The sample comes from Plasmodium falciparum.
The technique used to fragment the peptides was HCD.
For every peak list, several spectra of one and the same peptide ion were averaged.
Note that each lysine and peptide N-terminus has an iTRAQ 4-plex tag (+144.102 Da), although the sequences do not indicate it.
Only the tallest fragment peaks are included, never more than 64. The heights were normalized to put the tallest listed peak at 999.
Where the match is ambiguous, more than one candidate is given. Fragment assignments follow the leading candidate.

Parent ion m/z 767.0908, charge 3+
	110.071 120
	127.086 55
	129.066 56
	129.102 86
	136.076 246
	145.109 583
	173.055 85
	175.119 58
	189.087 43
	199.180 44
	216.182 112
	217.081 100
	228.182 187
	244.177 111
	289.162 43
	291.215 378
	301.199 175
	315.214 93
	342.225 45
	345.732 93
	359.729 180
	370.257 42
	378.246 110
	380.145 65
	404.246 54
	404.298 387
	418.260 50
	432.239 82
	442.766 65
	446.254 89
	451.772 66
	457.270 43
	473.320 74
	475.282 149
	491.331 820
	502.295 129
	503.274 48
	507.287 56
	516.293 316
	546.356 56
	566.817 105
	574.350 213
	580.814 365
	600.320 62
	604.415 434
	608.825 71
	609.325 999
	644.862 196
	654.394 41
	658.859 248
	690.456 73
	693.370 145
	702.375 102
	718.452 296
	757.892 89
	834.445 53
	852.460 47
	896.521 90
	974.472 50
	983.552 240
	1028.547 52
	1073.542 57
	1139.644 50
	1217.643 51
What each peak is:
136.076	immonium Y
145.109	intact tag
189.087	SE-CO internal
216.182	a1
217.081	SE internal
244.177	b1
315.214	b2
359.729	b4²⁺
370.257	KP internal
380.145	SEY internal
404.246	MK internal
404.298	y2
418.260	a3
442.766	b6-H2O²⁺
446.254	b3
451.772	b6²⁺
473.320	y3-H2O
475.282	AMK internal
491.331	y3
507.287	b7-H2O²⁺
516.293	b7²⁺
580.814	b8²⁺
600.320	b9-H2O²⁺
604.415	y4
609.325	b9²⁺
658.859	b10²⁺
690.456	a4
693.370	b11-H2O²⁺
702.375	b11²⁺
718.452	b4
757.892	b12-H2O²⁺
896.521	y6
983.552	y7
1028.547	y16²⁺
1139.644	y9
1217.643	b9
Possible peptides: {"VAMKPSEEGVSEYLSKL": 0.99}
PTMs: only the fixed ones
Calculated mass: 2298.2507 Da
Intensity explained: 72%
Bond coverage: 13 of 16
Residues the ladder does not order: P5-S6, E12-Y13, K16-L17